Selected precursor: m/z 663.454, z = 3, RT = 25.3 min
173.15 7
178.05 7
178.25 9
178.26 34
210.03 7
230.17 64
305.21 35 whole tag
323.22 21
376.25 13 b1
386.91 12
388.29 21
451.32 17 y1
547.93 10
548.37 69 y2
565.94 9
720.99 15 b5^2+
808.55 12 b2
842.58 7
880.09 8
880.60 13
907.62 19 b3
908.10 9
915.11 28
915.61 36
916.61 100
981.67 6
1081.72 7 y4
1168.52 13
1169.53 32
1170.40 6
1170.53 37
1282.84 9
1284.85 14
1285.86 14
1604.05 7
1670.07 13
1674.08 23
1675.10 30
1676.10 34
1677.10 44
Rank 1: [TMTpro]-AK[TMTpro]VTK[TMTpro]PK[TMTpro] (98%)
Modifications: a TMTpro tag on the N-terminus, a TMTpro tag on K2, a TMTpro tag on K5 and a TMTpro tag on K7; Calculated monoisotopic mass: 1987.3300 Da; Intensity explained: 22%; Bond coverage: 5 of 6; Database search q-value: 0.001; Measured neutral mass: 1987.340 Da; Order not shown by the fragments: T4-K5

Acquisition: The sample was taken from Mus musculus. Conditions of this sample: material: heart. Digestion of the proteins employed trypsin. The fragmentation method was HCD, and the measurements were made on Orbitrap Fusion Lumos.